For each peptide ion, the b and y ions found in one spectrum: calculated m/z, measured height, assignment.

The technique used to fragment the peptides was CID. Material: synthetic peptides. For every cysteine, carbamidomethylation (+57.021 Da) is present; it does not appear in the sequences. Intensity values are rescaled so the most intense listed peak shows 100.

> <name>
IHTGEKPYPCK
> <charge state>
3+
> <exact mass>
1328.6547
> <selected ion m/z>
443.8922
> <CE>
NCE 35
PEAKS
147.113 | 1 "y1"
176.603 | 1 "b3²⁺"
202.602 | 1 "y3²⁺"
205.113 | 1 "b4²⁺"
251.150 | 24 "b2"
284.133 | 1 "y4²⁺"
307.143 | 1 "y2"
332.660 | 19 "y5²⁺"
333.682 | 3 "b6²⁺"
352.198 | 3 "b3"
382.208 | 1 "b7²⁺"
396.707 | 2 "y6²⁺"
404.196 | 8 "y3"
409.219 | 1 "b4"
461.229 | 1 "y7²⁺"
463.740 | 2 "b8²⁺"
489.739 | 7 "y8²⁺"
512.267 | 1 "b9²⁺"
538.262 | 4 "b5"
540.263 | 100 "y9²⁺"
567.260 | 2 "y4"
592.282 | 6 "b10²⁺"
608.793 | 9 "y10²⁺"
664.312 | 10 "y5"
666.357 | 4 "b6"
763.410 | 1 "b7"
921.450 | 1 "y7"
926.473 | 1 "b8"
978.471 | 1 "y8"

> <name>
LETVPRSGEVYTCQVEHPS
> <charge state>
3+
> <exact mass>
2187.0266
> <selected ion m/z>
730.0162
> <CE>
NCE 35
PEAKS
203.103 | 1 "y2"
235.106 | 3 "y4²⁺"
243.134 | 7 "b2"
340.162 | 11 "y3"
344.182 | 3 "b3"
348.669 | 1 "y6²⁺"
392.222 | 1 "b7²⁺"
428.685 | 4 "y7²⁺"
443.250 | 4 "b4"
469.204 | 15 "y4"
479.208 | 12 "y8²⁺"
485.254 | 2 "b9²⁺"
534.788 | 3 "b10²⁺"
540.303 | 1 "b5"
560.740 | 16 "y9²⁺"
568.273 | 16 "y5"
610.274 | 4 "y10²⁺"
616.320 | 7 "b11²⁺"
666.843 | 10 "b12²⁺"
696.331 | 13 "y6"
696.404 | 13 "b6"
703.306 | 3 "y12²⁺"
746.822 | 3 "y13²⁺"
746.859 | 3 "b13²⁺"
783.436 | 1 "b7"
810.888 | 17 "b14²⁺"
824.873 | 1 "y14²⁺"
840.457 | 2 "b8"
856.362 | 20 "y7"
860.422 | 22 "b15²⁺"
873.399 | 88 "y15²⁺"
922.933 | 6 "y16²⁺"
924.943 | 49 "b16²⁺"
957.409 | 21 "y8"
969.500 | 6 "b9"
973.457 | 100 "y17²⁺"
993.473 | 23 "b17²⁺"
1037.979 | 2 "y18²⁺"
1068.568 | 15 "b10"
1120.473 | 8 "y9"
1219.541 | 1 "y10"
1231.632 | 7 "b11"
1332.679 | 2 "b12"
1348.584 | 1 "y11"
1492.637 | 1 "y13"
1492.710 | 1 "b13"

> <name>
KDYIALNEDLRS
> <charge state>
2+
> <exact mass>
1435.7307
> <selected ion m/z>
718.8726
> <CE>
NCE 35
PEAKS
244.129 | 12 "b2"
262.151 | 4 "y2"
367.177 | 2 "y6²⁺"
375.235 | 100 "y3"
407.193 | 8 "b3"
459.238 | 1 "y8²⁺"
474.245 | 2 "b8²⁺"
490.262 | 11 "y4"
520.277 | 14 "b4"
531.759 | 1 "b9²⁺"
588.301 | 2 "b10²⁺"
591.314 | 16 "b5"
597.312 | 2 "y10²⁺"
619.305 | 9 "y5"
666.351 | 39 "b11²⁺"
704.398 | 20 "b6"
733.348 | 33 "y6"
818.441 | 4 "b7"
846.432 | 48 "y7"
917.469 | 82 "y8"
947.483 | 6 "b8"
1030.553 | 20 "y9"
1062.510 | 83 "b9"
1175.594 | 3 "b10"
1193.616 | 26 "y10"
1308.643 | 29 "y11"